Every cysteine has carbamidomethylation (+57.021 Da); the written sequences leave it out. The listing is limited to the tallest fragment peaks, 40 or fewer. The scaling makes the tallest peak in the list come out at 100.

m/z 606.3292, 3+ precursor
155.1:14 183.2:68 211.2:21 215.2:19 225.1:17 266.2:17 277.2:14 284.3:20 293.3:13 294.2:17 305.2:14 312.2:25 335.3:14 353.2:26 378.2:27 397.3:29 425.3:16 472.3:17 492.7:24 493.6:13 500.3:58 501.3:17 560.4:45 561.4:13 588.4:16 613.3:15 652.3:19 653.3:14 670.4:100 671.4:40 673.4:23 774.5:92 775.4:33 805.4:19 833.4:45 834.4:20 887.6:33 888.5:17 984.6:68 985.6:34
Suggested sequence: HSQFIGYPITLYLEK[Label:13C(6)15N(2)] (weak); else HSQFLGYPITLYLEK[Label:13C(6)15N(2)] (weak)
The I/L forms fit the peaks equally well.
Observed mass: 1815.966 Da
Annotation, taking the likeliest candidate:
  670.4 b6
  774.5 y6
  984.6 y8
  500.3 b4
  833.4 b7
  560.4 y4
  671.4 b6 M+1
  985.6 y8 M+1
  887.6 y7
  775.4 y6 M+1
  397.3 y3
  353.2 b3
  492.7 y8 2+
  673.4 y5
  284.3 y2
  834.4 b7 M+1
  652.3 b6-H2O
  225.1 b2
  472.3 a4
  501.3 b4 M+1
  888.5 y7 M+1
  266.2 y2-H2O
  613.3 b5
  155.1 y1
  561.4 y4 M+1

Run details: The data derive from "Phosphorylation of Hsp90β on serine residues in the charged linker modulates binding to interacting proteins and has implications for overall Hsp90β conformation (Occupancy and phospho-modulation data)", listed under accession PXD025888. The sample derives from Homo sapiens. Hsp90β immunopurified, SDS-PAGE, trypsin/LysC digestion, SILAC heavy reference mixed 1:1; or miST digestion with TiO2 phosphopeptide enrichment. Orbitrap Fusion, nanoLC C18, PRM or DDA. Note that the instrument was Orbitrap Fusion. The fragment scans are low resolution (about ±0.5 m/z).